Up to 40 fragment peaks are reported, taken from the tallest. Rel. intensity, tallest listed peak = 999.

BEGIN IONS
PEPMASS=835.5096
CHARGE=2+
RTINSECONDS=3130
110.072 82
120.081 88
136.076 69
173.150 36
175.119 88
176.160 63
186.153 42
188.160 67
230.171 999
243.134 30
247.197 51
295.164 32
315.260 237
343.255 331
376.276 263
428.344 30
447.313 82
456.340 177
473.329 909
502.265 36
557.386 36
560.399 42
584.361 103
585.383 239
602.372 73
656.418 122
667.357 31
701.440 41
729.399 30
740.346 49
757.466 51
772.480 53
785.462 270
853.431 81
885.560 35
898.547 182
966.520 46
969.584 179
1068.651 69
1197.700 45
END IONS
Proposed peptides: {"[+229.1629]-ILEAELAVEPK[+229.1629]": "high"}
Chemical formula: C71[13C]8H134N14[15N]2O22 | Backbone bonds with an ion: 10 of 10 | Precursor neutral mass: 1669.005 Da
Fragment assignments:
  230.171 tag ion
  473.329 y2
  343.255 b1
  785.462 b5
  376.276 y1
  585.383 b3
  315.260 a1
  898.547 b6
  969.584 b7
  456.340 b2
  656.418 b4
  584.361 y3-H2O
  602.372 y3
  1068.651 b8
  772.480 y5
  757.466 a5
  1197.700 b9
  701.440 y4
  557.386 a3
  885.560 y6
  243.134 int. LE
  428.344 a2

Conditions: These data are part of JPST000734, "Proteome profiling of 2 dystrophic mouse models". Origin (species): Mus musculus. Sample conditions: strain: C57BL/6 background; material: tibialis anterior muscle; health: mixed: healthy and Duchenne muscular dystrophy models; time: 80 weeks of age; multiplexed genotypes: wild type, mdx, mdx52 (3 mice each); fraction: IEF fraction 37. For digestion, trypsin was used. Fragmentation: HCD; instrument: Q Exactive.